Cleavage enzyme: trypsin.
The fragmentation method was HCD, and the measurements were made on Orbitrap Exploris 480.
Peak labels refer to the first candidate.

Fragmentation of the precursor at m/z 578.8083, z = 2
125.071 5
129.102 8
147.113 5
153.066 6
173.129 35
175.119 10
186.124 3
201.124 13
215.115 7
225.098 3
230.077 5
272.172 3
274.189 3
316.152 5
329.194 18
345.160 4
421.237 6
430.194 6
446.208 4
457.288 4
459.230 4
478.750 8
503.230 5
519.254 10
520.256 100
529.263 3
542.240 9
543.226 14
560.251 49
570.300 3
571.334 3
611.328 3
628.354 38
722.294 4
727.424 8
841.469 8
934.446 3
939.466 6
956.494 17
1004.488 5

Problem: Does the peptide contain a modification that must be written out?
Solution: No.

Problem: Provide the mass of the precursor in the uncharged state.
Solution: The calculation (m/z − 1.00728) × 2 returns 1155.602 Da.

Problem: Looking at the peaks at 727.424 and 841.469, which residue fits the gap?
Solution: Difference 114.045, in line with asparagine (N) (residue mass 114.043).

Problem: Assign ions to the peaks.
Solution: y1 = 175.119; y3 = 329.194; y4 = 457.288; y5 = 571.334; y6 = 628.354; y7 = 727.424; y8 = 841.469; y8^2 = 421.237; y9 = 956.494; y9^2 = 478.750; b2 = 201.124; b3 = 316.152; b4 = 430.194; b5 = 529.263; y2-NH3 = 215.115; y6-NH3 = 611.328; y9-NH3 = 939.466; a2 = 173.129; precursor-NH3^2 = 570.300; internal DN = 230.077

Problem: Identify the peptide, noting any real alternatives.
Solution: SLDNVGNKPGR (very high)

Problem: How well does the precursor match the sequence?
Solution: The mass error is +2.1 ppm, as the calculated m/z is 578.8071.

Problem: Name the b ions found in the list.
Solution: b2, b3, b4 and b5.

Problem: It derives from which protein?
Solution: FERM domain-containing protein (A0A8R2R863), residues 794 to 804 (other genes whose proteins hold it: 8).

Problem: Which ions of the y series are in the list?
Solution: y1, y3, y4, y5, y6, y7, y8 and y9.